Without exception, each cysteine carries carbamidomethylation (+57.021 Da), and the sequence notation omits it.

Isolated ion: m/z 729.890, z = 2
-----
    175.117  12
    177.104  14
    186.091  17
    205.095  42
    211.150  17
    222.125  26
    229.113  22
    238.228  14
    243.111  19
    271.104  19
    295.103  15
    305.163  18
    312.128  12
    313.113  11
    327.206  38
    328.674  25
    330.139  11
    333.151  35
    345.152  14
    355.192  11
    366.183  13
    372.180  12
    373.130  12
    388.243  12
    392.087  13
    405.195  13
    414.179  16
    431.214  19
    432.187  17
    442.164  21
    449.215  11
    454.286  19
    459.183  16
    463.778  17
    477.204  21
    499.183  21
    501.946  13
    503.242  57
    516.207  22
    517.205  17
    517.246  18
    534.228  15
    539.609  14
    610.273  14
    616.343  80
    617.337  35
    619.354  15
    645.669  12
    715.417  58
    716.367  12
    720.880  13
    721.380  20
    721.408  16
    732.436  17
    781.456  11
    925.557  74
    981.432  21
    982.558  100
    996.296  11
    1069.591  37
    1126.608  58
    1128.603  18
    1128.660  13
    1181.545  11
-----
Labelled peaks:
mz,ion
175.117,y1
177.104,a2
205.095,b2
305.163,a3
330.139,int. GQGS
333.151,b3
355.192,int. SGPI
477.204,b5
516.207,b6-H2O
517.205,b6-NH3
534.228,b6
616.343,y5
720.880,prec-H2O(2+)
721.380,prec-NH3(2+)
982.558,y9
1069.591,y10
1126.608,y11
What it could be: {"FGQGSGPIVLDNVR": "firm"}
Formula: C64H103N19O20
Matched intensity: 36%
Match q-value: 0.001
Measured neutral mass: 1457.765 Da
Order not fixed by the main ion series: F1-G2, P7-V9, L10-V13

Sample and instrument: The digest was prepared with trypsin.